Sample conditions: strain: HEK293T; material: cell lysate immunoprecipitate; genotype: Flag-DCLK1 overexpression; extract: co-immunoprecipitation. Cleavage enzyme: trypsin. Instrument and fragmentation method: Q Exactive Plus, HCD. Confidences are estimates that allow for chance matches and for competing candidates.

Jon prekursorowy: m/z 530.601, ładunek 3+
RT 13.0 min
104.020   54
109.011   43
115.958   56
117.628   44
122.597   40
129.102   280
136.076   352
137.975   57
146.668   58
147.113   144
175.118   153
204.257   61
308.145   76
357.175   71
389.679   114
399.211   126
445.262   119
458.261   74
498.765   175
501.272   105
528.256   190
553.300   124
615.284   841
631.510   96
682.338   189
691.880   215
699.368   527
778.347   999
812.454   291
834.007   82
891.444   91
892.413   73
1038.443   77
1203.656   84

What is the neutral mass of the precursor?
Taking the proton mass 1.00728 off the m/z and then multiplying by 3 gives 1588.781 Da.

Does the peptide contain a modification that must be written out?
Nope.

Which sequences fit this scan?
KVVENEIYSESHR (99%)

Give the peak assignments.
Imm-Y = 136.08; y1+ = 175.12; y5++ = 308.15; internal-NEI = 357.18; y6++ = 389.68; y3+ = 399.21; y4+ = 528.26; b5-NH3+ = 553.30; y5+ = 615.28; b6-NH3+ = 682.34; b6+ = 699.37; y6+ = 778.35; b7+ = 812.45; y7+ = 891.44

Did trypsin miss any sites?
1, on the C-terminal side of K1.

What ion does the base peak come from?
Identity of m/z 778.347: y6+ - the last 6 residues (YSESHR), charge 1+.